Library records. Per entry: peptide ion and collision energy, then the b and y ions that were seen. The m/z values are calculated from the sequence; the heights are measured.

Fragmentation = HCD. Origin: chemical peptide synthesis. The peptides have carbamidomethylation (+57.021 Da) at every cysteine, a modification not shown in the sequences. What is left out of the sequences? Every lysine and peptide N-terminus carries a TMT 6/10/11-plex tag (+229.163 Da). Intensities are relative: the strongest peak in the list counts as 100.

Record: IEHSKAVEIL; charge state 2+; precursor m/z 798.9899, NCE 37
245.186 : 2 y2; 343.254 : 19 b1; 472.297 : 24 b2; 473.297 : 3 y4; 527.326 : 20 b5^2; 562.845 : 36 b6^2; 563.345 : 15 y8^2; 609.356 : 10 b3
612.379 : 39 b7^2; 676.901 : 100 b8^2; 696.388 : 6 b4; 733.443 : 26 b9^2; 901.592 : 5 y6; 988.624 : 8 y7; 1125.683 : 7 y8; 1254.725 : 6 y9

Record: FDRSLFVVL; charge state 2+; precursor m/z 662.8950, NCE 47
132.102 : 23 y1; 231.170 : 35 y2; 330.239 : 6 y3; 368.203 : 92 b4^2; 377.239 : 35 b1; 424.745 : 67 b5^2; 477.307 : 6 y4; 492.266 : 100 b2
498.279 : 79 b6^2; 547.813 : 21 b7^2; 648.367 : 15 b3; 735.399 : 10 b4; 833.524 : 19 y7; 848.483 : 33 b5; 995.551 : 35 b6

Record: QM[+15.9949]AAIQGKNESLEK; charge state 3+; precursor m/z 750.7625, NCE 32
358.229 : 80 b1; 376.276 : 80 y1; 576.301 : 20 b3; 618.402 : 20 y3; 647.338 : 20 b4; 651.884 : 30 b8^2; 653.393 : 30 y7^2; 681.903 : 70 y8^2
705.434 : 90 y4; 708.905 : 40 b9^2; 745.933 : 70 y9^2; 760.422 : 20 b5; 773.427 : 60 b10^2; 802.475 : 50 y10^2; 816.943 : 20 b11^2; 834.477 : 30 y5
837.993 : 60 y11^2; 873.512 : 100 y12^2; 888.481 : 20 b6; 938.006 : 50 b13^2; 947.029 : 60 y13^2; 948.520 : 40 y6; 1362.799 : 10 y8

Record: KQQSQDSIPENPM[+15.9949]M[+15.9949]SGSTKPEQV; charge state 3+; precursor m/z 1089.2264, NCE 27
246.145 : 2 y2; 472.240 : 20 y4; 529.822 : 2 b5^2; 587.335 : 35 b6^2; 587.428 : 2 b1; 630.851 : 21 b7^2; 687.393 : 100 b8^2; 728.355 : 1 y11^2
735.919 : 6 b9^2; 776.881 : 56 y12^2; 800.441 : 18 b10^2; 829.498 : 5 y5; 833.903 : 14 y13^2; 857.462 : 46 b11^2; 905.989 : 4 b12^2; 930.546 : 6 y6
946.950 : 98 y15^2; 979.506 : 6 b13^2; 1003.492 : 3 y16^2; 1017.578 : 5 y7; 1053.024 : 4 b14^2; 1058.636 : 3 b5; 1074.599 : 12 y8; 1096.540 : 5 b15^2
1161.631 : 9 y9; 1168.551 : 3 y19^2; 1173.663 : 4 b6; 1260.695 : 6 b7; 1308.667 : 4 y10; 1373.779 : 52 b8; 1397.720 : 7 b19^2; 1455.702 : 1 y11
1552.755 : 6 y12; 1599.874 : 2 b10; 1713.917 : 6 b11; 1892.893 : 4 y15

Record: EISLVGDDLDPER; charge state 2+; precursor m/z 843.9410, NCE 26
175.119 : 10 y1; 359.213 : 6 b1; 401.214 : 100 y3; 472.297 : 6 b2; 559.329 : 3 b3; 629.325 : 12 y5; 672.413 : 5 b4; 744.352 : 10 y6
771.481 : 8 b5; 828.503 : 2 b6; 859.379 : 1 y7; 916.401 : 3 y8; 943.530 : 9 b7; 1015.469 : 2 y9; 1058.557 : 9 b8; 1128.553 : 1 y10
1215.585 : 2 y11; 1286.668 : 29 b10

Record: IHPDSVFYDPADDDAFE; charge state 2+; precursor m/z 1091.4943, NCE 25
148.060 : 1 y1; 295.129 : 18 y2; 343.254 : 5 b1; 480.313 : 30 b2; 594.816 : 2 b8^2; 652.330 : 23 b9^2; 692.393 : 11 b4; 700.856 : 5 b10^2
711.247 : 2 y6; 736.375 : 9 b11^2; 779.425 : 4 b5; 793.888 : 20 b12^2; 851.402 : 16 b13^2; 878.493 : 26 b6; 879.337 : 72 y8; 908.915 : 77 b14^2
944.434 : 100 b15^2; 994.364 : 11 y9; 1017.968 : 31 b16^2; 1025.562 : 20 b7; 1157.427 : 4 y10; 1188.625 : 25 b8; 1303.652 : 72 b9; 1471.742 : 4 b11

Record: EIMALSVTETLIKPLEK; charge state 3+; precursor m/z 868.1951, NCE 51
359.213 : 100 b1; 376.276 : 25 y1; 472.297 : 62 b2; 505.318 : 13 y2; 603.337 : 66 b3; 618.402 : 6 y3; 674.374 : 72 b4; 715.455 : 25 y4
787.459 : 27 b5; 874.491 : 20 b6; 973.559 : 2 b7; 1072.713 : 2 y5; 1074.607 : 2 b8; 1203.649 : 2 b9

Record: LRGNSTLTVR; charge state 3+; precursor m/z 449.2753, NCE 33
175.119 : 100 y1; 244.663 : 2 y4^2; 250.181 : 10 b2^2; 274.187 : 9 y2; 278.692 : 4 b3^2; 295.187 : 1 y5^2; 335.714 : 5 b4^2; 343.254 : 6 b1
375.235 : 37 y3; 379.230 : 6 b5^2; 429.753 : 21 b6^2; 486.295 : 37 b7^2; 488.319 : 39 y4; 536.819 : 67 b8^2; 556.377 : 2 b3; 586.353 : 29 b9^2
589.367 : 14 y5; 676.399 : 6 y6; 790.442 : 1 y7; 847.463 : 4 y8; 1072.631 : 3 b8

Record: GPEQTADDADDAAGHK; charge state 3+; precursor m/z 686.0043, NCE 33
257.171 : 59 y2^2; 285.682 : 65 y3^2; 287.192 : 12 b1; 321.200 : 32 y4^2; 356.719 : 41 y5^2; 376.276 : 88 y1; 414.232 : 35 y6^2; 471.746 : 12 y7^2
507.264 : 15 y8^2; 513.335 : 35 y2; 564.778 : 12 y9^2; 570.356 : 100 y3; 622.291 : 3 y10^2; 712.430 : 26 y5; 742.393 : 41 b5; 813.430 : 35 b6
827.457 : 15 y6; 840.869 : 3 b15^2; 928.457 : 32 b7; 942.484 : 24 y7; 1013.521 : 6 y8; 1043.484 : 41 b8; 1114.521 : 9 b9; 1229.548 : 18 b10
1243.575 : 3 y10; 1314.612 : 3 y11; 1344.575 : 24 b11; 1415.612 : 9 b12; 1486.650 : 6 b13; 1543.671 : 9 b14